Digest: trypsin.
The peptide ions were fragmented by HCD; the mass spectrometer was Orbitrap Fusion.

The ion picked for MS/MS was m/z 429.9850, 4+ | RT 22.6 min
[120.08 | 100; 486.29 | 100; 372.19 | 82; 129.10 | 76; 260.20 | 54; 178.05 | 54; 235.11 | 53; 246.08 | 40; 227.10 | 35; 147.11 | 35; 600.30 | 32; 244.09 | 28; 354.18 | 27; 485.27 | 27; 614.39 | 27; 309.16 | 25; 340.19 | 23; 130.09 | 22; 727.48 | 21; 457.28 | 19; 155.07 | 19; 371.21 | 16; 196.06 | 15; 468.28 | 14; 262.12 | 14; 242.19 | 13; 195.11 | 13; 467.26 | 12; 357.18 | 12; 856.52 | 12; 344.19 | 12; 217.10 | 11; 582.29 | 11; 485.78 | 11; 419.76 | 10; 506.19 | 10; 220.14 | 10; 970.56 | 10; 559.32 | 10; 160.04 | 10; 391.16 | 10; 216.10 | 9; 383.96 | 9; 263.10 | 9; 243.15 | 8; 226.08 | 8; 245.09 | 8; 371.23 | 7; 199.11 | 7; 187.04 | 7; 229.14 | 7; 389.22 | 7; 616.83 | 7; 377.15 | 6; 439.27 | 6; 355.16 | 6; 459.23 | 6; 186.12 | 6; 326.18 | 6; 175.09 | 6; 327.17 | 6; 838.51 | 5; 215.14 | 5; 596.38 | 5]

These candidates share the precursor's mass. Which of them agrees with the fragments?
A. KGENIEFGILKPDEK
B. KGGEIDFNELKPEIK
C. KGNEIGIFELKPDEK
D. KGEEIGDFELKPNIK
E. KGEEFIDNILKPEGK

B fits best.

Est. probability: 0.99
Fragment assignments: Imm-F (120.08), y1-H2O (129.10), y1-NH3 (130.09), y1 (147.11), b2 (186.12), int PE-CO (199.11), int NE-CO (216.10), int NE-H2O (226.08), int PE (227.10), int DF-CO (235.11), y2-H2O (242.19), b3 (243.15), int NE (244.09), y2 (260.20), int FN (262.12), int DF (263.10), int PEI (340.19), a4 (344.19), b4-H2O (354.18), b4-NH3 (355.16), int NEL (357.18), y3-H2O (371.23), b4 (372.19), int DFN (377.15), int FNE (391.16), y7-H2O 2+ (419.76), a5 (457.28), b5-H2O (467.26), y4-H2O (468.28), b5 (485.27), y8 2+ (485.78), y4 (486.29), int DFNE (506.19), y9 2+ (559.32), b6-H2O (582.29), y5-H2O (596.38), b6 (600.30), y5 (614.39), y10 2+ (616.83), y6 (727.48), y7-H2O (838.51), y7 (856.52), y8 (970.56)